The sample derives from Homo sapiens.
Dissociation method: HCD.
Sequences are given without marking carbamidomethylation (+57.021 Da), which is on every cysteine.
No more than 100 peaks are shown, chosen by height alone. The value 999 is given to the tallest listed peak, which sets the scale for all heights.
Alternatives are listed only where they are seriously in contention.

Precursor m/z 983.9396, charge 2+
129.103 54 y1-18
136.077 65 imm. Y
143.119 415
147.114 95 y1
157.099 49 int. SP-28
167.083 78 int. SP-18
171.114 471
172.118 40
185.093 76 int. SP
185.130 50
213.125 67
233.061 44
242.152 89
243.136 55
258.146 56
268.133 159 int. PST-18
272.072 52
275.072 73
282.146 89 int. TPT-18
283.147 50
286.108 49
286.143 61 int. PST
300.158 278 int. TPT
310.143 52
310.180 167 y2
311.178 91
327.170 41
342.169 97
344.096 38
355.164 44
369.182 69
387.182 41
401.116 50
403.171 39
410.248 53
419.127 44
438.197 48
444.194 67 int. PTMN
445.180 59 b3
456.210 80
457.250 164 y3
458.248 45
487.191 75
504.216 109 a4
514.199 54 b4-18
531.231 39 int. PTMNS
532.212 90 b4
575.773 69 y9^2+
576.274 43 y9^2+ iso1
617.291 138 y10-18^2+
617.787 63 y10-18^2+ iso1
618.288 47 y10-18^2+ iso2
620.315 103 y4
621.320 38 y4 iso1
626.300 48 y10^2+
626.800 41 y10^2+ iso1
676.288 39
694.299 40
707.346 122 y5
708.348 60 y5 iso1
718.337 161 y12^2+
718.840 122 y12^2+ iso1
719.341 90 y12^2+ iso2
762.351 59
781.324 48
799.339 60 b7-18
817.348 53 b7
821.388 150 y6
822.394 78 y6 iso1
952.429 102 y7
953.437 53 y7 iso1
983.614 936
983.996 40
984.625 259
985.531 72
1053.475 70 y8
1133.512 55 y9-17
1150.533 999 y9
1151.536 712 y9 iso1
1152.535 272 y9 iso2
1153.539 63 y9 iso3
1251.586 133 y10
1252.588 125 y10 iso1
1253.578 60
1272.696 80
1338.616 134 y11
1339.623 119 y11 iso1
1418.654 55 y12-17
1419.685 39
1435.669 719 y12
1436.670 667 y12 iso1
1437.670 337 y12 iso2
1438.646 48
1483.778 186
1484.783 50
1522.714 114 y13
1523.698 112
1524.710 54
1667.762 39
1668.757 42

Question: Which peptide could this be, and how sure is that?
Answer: [Acetyl]-LECSPSTPTMNSYFYK
Confidence in the match: 0.99

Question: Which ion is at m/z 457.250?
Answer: Assignment for m/z 457.250: y3, i.e. the last 3 residues (FYK), charge 1+.

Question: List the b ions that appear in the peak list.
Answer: b3, b4 and b7.